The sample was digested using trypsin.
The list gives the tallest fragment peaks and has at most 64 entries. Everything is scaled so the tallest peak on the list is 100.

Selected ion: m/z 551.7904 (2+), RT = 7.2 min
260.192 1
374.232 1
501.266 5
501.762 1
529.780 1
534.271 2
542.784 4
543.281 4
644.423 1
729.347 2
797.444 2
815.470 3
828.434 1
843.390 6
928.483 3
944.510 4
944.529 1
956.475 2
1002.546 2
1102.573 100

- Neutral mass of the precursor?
  Neutral mass = 2 × (m/z − 1.00728) = 1101.566 Da.

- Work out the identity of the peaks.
  260.192 -> y2 | 374.232 -> y3 | 815.470 -> y7 | 944.510 -> y8 | 501.266 -> y9++ | 729.347 -> b7 | 843.390 -> b8 | 956.475 -> b9 | 797.444 -> y7-H2O | 928.483 -> a9 | 542.784 -> prec-H2O++ | 543.281 -> prec-NH3++ | 1102.573 -> prec

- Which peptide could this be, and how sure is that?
  TGEGDRLNLK - 0.99

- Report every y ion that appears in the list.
  y2, y3, y7, y8 and y9.